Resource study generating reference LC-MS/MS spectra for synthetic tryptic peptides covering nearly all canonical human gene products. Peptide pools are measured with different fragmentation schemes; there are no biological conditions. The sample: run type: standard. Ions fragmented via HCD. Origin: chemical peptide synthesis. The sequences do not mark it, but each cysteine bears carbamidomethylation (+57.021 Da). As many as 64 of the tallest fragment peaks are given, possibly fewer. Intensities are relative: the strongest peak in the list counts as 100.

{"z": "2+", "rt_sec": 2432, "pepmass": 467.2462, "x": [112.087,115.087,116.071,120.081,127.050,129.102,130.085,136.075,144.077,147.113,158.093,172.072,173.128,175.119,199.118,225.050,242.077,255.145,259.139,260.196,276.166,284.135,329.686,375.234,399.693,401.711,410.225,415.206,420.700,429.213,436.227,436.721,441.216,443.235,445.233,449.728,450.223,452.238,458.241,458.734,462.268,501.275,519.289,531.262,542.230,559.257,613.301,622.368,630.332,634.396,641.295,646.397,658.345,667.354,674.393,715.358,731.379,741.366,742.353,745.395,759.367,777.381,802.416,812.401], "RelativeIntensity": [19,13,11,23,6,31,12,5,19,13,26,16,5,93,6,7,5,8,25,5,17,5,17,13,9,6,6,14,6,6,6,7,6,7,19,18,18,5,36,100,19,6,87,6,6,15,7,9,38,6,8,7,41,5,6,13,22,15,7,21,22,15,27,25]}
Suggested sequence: NGSRGSVTR
Probability correct: 99%
Lower-ranked matches: none
Elemental formula: C35H64N16O14; Calculated mass: 932.4788 Da; Share of listed intensity explained: 61%; Bond coverage: 7 of 8; Precursor neutral mass: 932.478 Da
Peak labels: 112.087 [imm(R-NH3)], 144.077 [a2], 158.093 [y1-NH3], 172.072 [b2], 175.119 [y1], 242.077 [b3-NH3], 259.139 [y2-NH3], 276.166 [y2], 329.686 [y6-NH3++], 375.234 [y3], 401.711 [y8-NH3++], 410.225 [y8++], 415.206 [b4], 458.241 [precursor-H2O++], 458.734 [precursor-NH3++], 462.268 [y4], 501.275 [y5-H2O], 519.289 [y5], 531.262 [a6], 542.230 [b6-NH3], 559.257 [b6], 641.295 [b7-NH3], 731.379 [a8], 741.366 [b8-H2O], 742.353 [b8-NH3], 745.395 [y7-NH3], 759.367 [b8], 802.416 [y8-NH3]